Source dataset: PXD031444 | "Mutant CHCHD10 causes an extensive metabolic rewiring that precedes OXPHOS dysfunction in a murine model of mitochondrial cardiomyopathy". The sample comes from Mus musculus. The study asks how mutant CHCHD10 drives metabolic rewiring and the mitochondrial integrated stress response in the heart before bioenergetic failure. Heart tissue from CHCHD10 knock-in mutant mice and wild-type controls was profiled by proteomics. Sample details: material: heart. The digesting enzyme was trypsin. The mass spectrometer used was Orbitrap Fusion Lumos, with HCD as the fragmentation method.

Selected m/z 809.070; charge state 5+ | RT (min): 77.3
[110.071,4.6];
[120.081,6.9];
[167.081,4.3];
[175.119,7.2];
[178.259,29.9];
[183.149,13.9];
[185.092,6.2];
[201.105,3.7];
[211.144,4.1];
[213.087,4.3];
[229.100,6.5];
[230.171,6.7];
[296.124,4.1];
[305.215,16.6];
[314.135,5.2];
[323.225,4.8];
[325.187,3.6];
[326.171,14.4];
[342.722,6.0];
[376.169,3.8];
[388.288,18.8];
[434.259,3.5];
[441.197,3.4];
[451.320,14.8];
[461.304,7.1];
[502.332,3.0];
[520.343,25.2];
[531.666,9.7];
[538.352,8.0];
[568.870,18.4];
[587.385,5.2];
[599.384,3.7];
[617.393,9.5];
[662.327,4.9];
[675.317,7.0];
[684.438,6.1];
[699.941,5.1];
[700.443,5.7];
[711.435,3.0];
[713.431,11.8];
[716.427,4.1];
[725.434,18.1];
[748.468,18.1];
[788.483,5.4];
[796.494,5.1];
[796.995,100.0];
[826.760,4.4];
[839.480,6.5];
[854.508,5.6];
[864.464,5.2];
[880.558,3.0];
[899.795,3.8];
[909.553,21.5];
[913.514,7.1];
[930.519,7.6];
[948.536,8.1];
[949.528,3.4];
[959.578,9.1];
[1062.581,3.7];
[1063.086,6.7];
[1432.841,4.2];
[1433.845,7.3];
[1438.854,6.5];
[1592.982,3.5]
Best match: SK[TMTpro]PSK[TMTpro]PSEPMFALDPIDPPGK[TMTpro]PVPLNITR
Probability correct: 99%
Modified residues: a TMTpro tag on K2, a TMTpro tag on K5 and a TMTpro tag on K21 | Elemental formula: C166[13C]21H305N39[15N]6O50S | Calculated monoisotopic mass: 4040.2954 Da | Explained intensity: 75% | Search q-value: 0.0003 | Source protein: Titin (Ttn, A2ASS6) | Position in protein: 23131-23159 | Organism: Mus musculus | Observed mass: 4040.314 Da | Residues whose order the peaks leave open: S1-K2, S4-K5, P6-E8, P9-M10, F11-A12, L13-D14, P15-I16, G20-K21, P22-V23, P24-T28
Peak annotations:
120.081 immonium F
167.081 int(PS-H2O)
175.119 y(1)
183.149 int(PI-CO)
185.092 int(PS)
201.105 int(PM-CO)
211.144 int(PI)
213.087 int(DP)
229.100 int(PM)
296.124 int(PSE-H2O)
305.215 tag ion
314.135 int(PSE)
325.187 int(PLN)
326.171 int(LDP)
376.169 int(PMF)
441.197 int(DPID)
502.332 b(2)-H2O
520.343 b(2)
531.666 y(12)^3+
568.870 b(5)^2+
587.385 int(PGK[TMTpro])
599.384 b(3)-H2O
617.393 b(3)
675.317 int(PMFALD)
684.438 int(PPGK[TMTpro])
699.941 y(10)^2+
700.443 y(10)^2+ iso1
713.431 y(6)
716.427 b(8)-H2O^2+
725.434 b(8)^2+
748.468 y(11)^2+
788.483 y(12)-NH3^2+
796.995 y(12)^2+
839.480 b(10)^2+
854.508 y(13)^2+
880.558 int(PPGK[TMTpro]PV)
909.553 y(8)
930.519 int(PSK[TMTpro]PSE)
948.536 b(12)^2+
959.578 y(15)^2+
1062.581 b(14)^2+
1063.086 b(14)^2+ iso1
1432.841 b(8)-NH3
1433.845 b(8)-NH3 iso1
1592.982 y(12)